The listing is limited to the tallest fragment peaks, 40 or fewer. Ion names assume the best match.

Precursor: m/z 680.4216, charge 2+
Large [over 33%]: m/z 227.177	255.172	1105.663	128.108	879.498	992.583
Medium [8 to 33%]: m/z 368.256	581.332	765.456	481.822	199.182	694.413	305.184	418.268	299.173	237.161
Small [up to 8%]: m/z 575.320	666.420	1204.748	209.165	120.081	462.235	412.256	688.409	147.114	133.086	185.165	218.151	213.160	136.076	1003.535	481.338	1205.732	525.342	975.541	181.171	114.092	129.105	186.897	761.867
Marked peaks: 227.177 is a2, 255.172 is b2, 1105.663 is y10, 128.108 is a1, 879.498 is y8, 992.583 is y9, 368.256 is b3, 581.332 is y5, 765.456 is y7, 694.413 is y6, 305.184 is y3, 418.268 is y4, 299.173 is internal LNA, 237.161 is b2-H2O, 666.420 is b6, 462.235 is internal NAIY, 412.256 is internal LLNA, 147.114 is y1, 185.165 is internal VL-CO, 218.151 is y2, 213.160 is internal VL, 136.076 is imm Y, 481.338 is b4
Peptide call: [Acetyl]-LVLLNAIYLSAK
Assignment confidence: firm, 99%
Modifications: acetylation on the N-terminus
Chemical formula: C65H110N14O17
Monoisotopic mass: 1358.8173 Da
Organism: Homo sapiens
Observed mass: 1358.829 Da
Stretches of unproven order: L1-V2

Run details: The sample originates from Homo sapiens. Cleaved with trypsin. Precursors were fragmented using HCD.